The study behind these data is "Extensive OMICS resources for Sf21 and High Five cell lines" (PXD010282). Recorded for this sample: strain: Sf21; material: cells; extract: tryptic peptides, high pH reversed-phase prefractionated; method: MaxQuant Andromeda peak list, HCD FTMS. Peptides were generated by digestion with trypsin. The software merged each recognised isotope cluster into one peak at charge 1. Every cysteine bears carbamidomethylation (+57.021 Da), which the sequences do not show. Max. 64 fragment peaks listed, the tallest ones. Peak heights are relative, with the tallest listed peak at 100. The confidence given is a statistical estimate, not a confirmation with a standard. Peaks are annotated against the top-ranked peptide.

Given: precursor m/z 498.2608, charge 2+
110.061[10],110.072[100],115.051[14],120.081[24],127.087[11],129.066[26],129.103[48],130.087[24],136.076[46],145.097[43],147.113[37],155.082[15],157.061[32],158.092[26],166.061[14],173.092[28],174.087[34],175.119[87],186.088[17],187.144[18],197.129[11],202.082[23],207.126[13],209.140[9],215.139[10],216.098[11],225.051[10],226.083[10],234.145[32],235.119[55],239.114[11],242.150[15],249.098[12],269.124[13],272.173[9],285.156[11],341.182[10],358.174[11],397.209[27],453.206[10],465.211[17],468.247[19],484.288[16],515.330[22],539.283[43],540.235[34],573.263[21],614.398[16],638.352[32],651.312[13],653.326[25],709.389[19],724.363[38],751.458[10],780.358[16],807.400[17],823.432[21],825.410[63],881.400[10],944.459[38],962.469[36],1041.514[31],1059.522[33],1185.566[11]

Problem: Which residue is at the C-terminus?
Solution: Lysine, symbol K.

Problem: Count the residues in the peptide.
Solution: A total of 10 residues.

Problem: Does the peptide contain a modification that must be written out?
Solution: No, none.

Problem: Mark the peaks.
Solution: 147.113: y1 +K, 234.145: y2 +S, 397.209: y3 +Y, 468.247: y4 +A, 539.283: y5 +A, 638.352: y6 +V, 709.389: y7 +A, 823.432: y8 +N, 173.092: b2 +AT, 358.174: b4 +NA, 129.103: y1-18, 130.087: y1-17, 155.082: b2-18, 269.124: b3-18, 145.097: a2, 242.150: AVA internal, 285.156: NAV internal, 136.076: Imm-Y

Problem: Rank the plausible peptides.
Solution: ATNAVAAYSK, 99%

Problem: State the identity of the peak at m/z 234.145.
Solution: The ion observed at m/z 234.145 is y2. It represents the last 2 residues (SK), charge 1+.

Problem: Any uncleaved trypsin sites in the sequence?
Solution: Missed sites: 0.

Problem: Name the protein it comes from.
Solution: Uncharacterized protein C05D11.1-like (LOC118273517, A0A9R0EU95, Spodoptera frugiperda), residues 866 to 875; the same sequence is also encoded elsewhere (other genes: 1).

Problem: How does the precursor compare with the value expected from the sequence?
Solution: The calculated value is m/z 498.2615, and the resulting error is -1.3 ppm.